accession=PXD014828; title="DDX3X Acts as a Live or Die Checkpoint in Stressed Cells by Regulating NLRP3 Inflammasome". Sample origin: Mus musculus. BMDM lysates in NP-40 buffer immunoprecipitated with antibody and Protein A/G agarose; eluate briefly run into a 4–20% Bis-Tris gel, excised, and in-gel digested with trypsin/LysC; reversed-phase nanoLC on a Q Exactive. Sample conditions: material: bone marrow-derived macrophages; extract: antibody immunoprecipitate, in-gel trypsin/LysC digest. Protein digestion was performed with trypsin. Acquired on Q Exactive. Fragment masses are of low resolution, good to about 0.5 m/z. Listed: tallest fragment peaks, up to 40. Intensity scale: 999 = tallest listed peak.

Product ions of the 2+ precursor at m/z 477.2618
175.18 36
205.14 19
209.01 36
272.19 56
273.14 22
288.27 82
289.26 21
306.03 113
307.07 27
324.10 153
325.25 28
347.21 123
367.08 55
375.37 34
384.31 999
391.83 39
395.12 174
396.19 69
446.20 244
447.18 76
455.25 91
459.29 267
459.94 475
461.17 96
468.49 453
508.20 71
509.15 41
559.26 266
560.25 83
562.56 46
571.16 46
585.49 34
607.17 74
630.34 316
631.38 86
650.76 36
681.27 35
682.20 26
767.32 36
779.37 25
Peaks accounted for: 175.18 -> y1, 347.21 -> y3, 446.20 -> y4, 559.26 -> y5, 630.34 -> y6, 767.32 -> y7, 384.31 -> y7²⁺, 324.10 -> b3, 395.12 -> b4, 508.20 -> b5, 607.17 -> b6, 779.37 -> b8, 306.03 -> b3-H2O, 367.08 -> a4, 468.49 -> prec-H2O²⁺, 447.18 -> y4 13C, 560.25 -> y5 13C, 631.38 -> y6 13C
What it could be:
1) GEHALVTAR (confidence 99%)
Mods: none
Chemical formula: C40H68N14O13
Theoretical neutral mass: 952.5090 Da
Precursor error: +0.0 ppm
Share of listed intensity explained: 68%
Cleavages seen: 6 of 8
Protein match: Formin-1 (Fmn1, Q05860)
Position in protein: 755-763